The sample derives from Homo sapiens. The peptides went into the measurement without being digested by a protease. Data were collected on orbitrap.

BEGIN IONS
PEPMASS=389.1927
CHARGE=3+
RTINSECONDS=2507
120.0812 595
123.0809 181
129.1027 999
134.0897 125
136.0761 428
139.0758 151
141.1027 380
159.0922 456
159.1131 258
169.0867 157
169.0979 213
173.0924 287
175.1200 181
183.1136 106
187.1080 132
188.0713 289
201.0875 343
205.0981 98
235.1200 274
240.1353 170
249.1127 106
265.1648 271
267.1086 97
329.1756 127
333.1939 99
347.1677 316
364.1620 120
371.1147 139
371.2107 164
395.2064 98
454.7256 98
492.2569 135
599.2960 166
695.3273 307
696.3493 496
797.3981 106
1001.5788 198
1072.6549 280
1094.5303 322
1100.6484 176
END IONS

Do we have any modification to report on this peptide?
No modification to report.

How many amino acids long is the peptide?
10 residues in total.

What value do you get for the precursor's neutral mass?
Evaluating 3 × (m/z − 1.00728) gives 1164.556 Da.

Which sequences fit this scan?
APAETPHEKW - 99%

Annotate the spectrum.
a_2 (141.1027); imm. W (159.0922); b_2 (169.0979); y_1 (205.0981); b_3 (240.1353); y_2 (333.1939); internal-PHE (364.1620); internal-HEK (395.2064); internal-PHEK (492.2569); y_4 (599.2960); y_5 (696.3493); y_6 (797.3981); y_9 (1094.5303)

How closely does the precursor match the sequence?
Computed m/z 389.1927, giving -0.1 ppm error.